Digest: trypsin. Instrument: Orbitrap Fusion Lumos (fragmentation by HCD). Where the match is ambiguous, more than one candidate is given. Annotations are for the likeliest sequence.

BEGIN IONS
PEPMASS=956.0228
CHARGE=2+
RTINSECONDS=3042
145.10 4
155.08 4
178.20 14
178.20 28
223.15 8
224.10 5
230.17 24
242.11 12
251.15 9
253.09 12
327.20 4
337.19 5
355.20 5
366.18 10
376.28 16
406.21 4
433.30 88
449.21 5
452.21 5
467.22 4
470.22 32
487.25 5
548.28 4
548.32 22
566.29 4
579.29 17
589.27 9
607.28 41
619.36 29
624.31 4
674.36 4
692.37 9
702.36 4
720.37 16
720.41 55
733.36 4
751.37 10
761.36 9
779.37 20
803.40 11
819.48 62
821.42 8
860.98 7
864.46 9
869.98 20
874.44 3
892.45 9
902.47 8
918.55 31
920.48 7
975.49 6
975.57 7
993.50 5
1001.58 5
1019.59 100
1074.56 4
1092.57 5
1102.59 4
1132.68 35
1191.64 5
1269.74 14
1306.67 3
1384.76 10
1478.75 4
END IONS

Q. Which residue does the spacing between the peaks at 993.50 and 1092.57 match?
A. The spacing comes out at 99.07. That corresponds to valine (V), residue mass 99.07.

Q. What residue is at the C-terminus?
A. Lysine, i.e. K.

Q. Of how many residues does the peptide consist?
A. Length: 17 residues.

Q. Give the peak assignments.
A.
* 145.10 = a2
* 155.08 = b2-H2O
* 223.15 = int HI-CO
* 224.10 = int PGS-H2O
* 230.17 = intact tag
* 242.11 = int PGS
* 251.15 = int HI
* 253.09 = int DH
* 355.20 = int PGSL
* 366.18 = int LDH
* 376.28 = y1
* 433.30 = y2
* 467.22 = int DHIT
* 470.22 = int PGSLD
* 548.32 = y3
* 607.28 = int PGSLDH
* 619.36 = y4
* 720.41 = y5
* 751.37 = a8
* 761.36 = b8-H2O
* 779.37 = b8
* 819.48 = y6
* 860.98 = y15-H2O²⁺
* 864.46 = a9
* 869.98 = y15²⁺
* 874.44 = b9-H2O
* 892.45 = b9
* 918.55 = y7
* 975.49 = b10-H2O
* 993.50 = b10
* 1001.58 = y8-H2O
* 1019.59 = y8
* 1074.56 = b11-H2O
* 1092.57 = b11
* 1132.68 = y9
* 1191.64 = b12
* 1269.74 = y10
* 1384.76 = y11
* 1478.75 = b15

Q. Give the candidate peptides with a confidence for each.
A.
#1 TAPGSLDHITVVTADGK[+229.1629], very high, 99%

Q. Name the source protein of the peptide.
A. Ribosome-recycling factor, mitochondrial (Mrrf, Q9D6S7), residues 111 to 127.

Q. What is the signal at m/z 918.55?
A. m/z 918.55 = y7; the last 7 residues (VVTADGK), charge 1+.